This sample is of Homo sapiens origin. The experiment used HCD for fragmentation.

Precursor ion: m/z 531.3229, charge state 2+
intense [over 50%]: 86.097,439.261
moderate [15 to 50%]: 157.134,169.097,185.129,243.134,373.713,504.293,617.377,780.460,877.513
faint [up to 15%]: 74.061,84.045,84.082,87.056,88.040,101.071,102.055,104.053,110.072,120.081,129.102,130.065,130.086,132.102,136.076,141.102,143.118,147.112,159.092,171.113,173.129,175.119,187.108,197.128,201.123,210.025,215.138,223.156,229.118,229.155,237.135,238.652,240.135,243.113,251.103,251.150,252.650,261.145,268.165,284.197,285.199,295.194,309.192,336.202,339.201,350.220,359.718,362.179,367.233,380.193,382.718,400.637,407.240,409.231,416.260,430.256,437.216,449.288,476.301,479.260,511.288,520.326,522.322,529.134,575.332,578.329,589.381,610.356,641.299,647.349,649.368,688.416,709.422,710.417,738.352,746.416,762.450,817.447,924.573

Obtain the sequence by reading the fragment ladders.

Precursor neutral mass is 1060.631 Da (m/z 531.3229, charge state 2+).

The y series is read from the C-terminus and starts from water plus a proton (19.018):
y1 132.102: +113.084 = L/I
y2 261.145: +129.043 = E
y4 511.288: +250.143 = a gap, perhaps H + L/I
y5 610.356: +99.068 = V
y6 709.422: +99.066 = V
y7 780.460: +71.038 = A
y8 877.513: +97.053 = P
Delta mass, final y ion to intact peptide (MH+): 184.13 = a gap, perhaps A + L/I

From the N-terminus, the b series, with one proton (1.007) as its origin:
b2 185.129: +184.122 = a gap, perhaps A + L/I
b(n) 688.416: +503.287 = unidentified residues
Taking water and the last b ion from MH+ leaves 355.21 = unidentified residues

b 688.416 plus y 511.288 differs from the neutral mass plus two protons by 137.06 = H
b 688.416 plus y 261.145 differs from the neutral mass plus two protons by 113.08 = L/I

Partial sequence: [184.122 Da]PAVVHLEL. Leu and Ile weigh the same, so both are written L.

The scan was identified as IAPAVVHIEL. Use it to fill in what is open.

IA weighs 184.121, for the gap of 184.122.
The peptide's calculated mass is 1060.628 Da.

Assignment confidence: very strong
Peak labels: 132.102 = y1, 261.145 = y2, 511.288 = y4, 610.356 = y5, 709.422 = y6, 780.460 = y7, 877.513 = y8, 439.261 = y8^2, 185.129 = b2, 688.416 = b7, 243.134 = y2-H2O, 762.450 = y7-H2O, 430.256 = y8-H2O^2, 157.134 = a2, 141.102 = internal-AP-CO, 143.118 = internal-AV-CO, 169.097 = internal-AP, 171.113 = internal-AV, 223.156 = internal-HI-CO, 237.135 = internal-VH, 240.135 = internal-APA, 251.150 = internal-HI, 268.165 = internal-PAV, 336.202 = internal-VVH, 339.201 = internal-APAV, 350.220 = internal-VHI, 362.179 = internal-HIE-H2O, 367.233 = internal-PAVV, 380.193 = internal-HIE, 407.240 = internal-AVVH, 449.288 = internal-VVHI, 479.260 = internal-VHIE, 504.293 = internal-PAVVH, 617.377 = internal-PAVVHI, 84.045 = immonium E-H2O, 86.097 = immonium L/I, 102.055 = immonium E, 110.072 = immonium H